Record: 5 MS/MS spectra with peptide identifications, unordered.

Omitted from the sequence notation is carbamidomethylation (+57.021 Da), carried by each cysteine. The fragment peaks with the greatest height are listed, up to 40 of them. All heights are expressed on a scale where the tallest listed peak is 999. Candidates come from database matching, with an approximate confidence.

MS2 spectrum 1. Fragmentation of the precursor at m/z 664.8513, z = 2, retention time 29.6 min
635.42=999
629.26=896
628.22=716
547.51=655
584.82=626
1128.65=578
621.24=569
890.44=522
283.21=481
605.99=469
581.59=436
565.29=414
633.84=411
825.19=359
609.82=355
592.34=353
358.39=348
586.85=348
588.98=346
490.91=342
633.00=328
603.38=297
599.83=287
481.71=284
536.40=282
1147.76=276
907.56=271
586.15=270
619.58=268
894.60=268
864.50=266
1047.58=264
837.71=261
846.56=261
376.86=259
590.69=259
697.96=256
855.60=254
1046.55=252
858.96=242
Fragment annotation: y2 at 283.21, y10 at 1128.65, b8 at 846.56, b10 at 1046.55, b11 at 1147.76, y8-18 at 894.60
Shortlist:
1. TVESSLKTSITY, probability 0.90

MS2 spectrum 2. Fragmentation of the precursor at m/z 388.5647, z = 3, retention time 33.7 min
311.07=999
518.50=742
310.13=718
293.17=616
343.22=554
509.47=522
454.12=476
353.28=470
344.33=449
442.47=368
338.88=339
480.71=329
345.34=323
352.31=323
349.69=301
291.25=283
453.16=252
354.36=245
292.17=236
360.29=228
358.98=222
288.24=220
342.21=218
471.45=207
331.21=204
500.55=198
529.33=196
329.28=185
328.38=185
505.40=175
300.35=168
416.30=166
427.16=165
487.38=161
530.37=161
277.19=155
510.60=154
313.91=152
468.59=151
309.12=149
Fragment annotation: y3 at 416.30, y4 at 529.33, y5^2 at 338.88, y7^2 at 454.12, y8^2 at 518.50, b8^2 at 509.47, a3 at 331.21
Shortlist:
1. KETEFLRLK, probability 0.99

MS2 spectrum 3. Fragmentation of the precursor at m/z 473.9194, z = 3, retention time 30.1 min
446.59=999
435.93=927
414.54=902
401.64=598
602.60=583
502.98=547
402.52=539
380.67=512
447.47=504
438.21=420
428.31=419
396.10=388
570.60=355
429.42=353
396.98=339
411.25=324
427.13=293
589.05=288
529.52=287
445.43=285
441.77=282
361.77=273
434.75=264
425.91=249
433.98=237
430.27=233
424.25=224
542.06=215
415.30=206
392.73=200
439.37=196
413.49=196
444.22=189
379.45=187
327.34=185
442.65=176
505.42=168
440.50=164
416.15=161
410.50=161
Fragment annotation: y3 at 401.64, y4 at 529.52, y8^2 at 505.42, y10^2 at 602.60, y11^3 at 435.93, b4 at 411.25, b8^2 at 446.59
Shortlist:
1. DTGHVYAM(+15.99)KILR, probability 0.90

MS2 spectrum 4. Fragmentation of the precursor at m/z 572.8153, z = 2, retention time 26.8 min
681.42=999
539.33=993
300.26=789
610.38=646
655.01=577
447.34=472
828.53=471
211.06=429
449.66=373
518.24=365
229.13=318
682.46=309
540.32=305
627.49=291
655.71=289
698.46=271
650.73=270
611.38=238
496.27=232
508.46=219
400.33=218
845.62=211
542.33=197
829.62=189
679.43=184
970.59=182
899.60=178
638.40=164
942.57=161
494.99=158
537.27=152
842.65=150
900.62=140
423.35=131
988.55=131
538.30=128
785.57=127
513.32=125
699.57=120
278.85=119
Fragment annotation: y5 at 627.49, y6 at 698.46, y7 at 845.62, y7^2 at 423.35, y9^2 at 508.46, b2 at 229.13, b3 at 300.26, b4 at 447.34, b5 at 518.24, b8 at 842.65, b9 at 970.59, y5-17 at 610.38, y6-17 at 681.42, y7-17 at 828.53, y8-17 at 899.60, a9 at 942.57, y5-17+i at 611.38, y6-17+i at 682.46, y6+i at 699.57, y7-17+i at 829.62
Shortlist:
1. (+42.01)-SVAFAAPRQR, probability 0.99

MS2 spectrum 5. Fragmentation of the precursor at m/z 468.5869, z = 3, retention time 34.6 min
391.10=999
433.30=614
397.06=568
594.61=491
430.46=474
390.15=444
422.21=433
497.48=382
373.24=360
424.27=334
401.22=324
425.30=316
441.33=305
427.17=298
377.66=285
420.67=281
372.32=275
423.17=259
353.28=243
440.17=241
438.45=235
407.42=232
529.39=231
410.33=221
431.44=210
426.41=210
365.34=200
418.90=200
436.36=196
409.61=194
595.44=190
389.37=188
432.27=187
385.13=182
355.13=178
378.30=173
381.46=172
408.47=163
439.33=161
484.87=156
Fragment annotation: y3 at 401.22, y4 at 529.39, y8^2 at 497.48, y10^2 at 594.61, y11^3 at 430.46, b8^2 at 438.45
Shortlist:
1. DTGHVYAMKILR, probability 0.90

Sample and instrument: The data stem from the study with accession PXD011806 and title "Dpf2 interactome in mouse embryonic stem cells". In terms of species, the sample is from Mus musculus. The study asks which proteins interact with Dpf2, a subunit of the BAF chromatin remodelling complex, in mouse embryonic stem cells. Formaldehyde cross-linked FLAG-tagged Dpf2 was affinity purified and compared with a tagged beta-galactosidase control, with three replicate purifications each. Formaldehyde cross-linking, high-salt lysis, FLAG affinity purification, 3xFLAG peptide elution, SDS-PAGE with whole lanes cut into 7-24 bands, in-gel trypsin digestion. Sample details: strain: E14; material: embryonic stem cells; extract: formaldehyde cross-linked FLAG affinity purification eluate, all gel bands. The enzyme used for digestion was trypsin. Mass spectrometer LTQ Orbitrap Velos, fragmentation CID. MS2 resolution: low (0.5 m/z tolerance).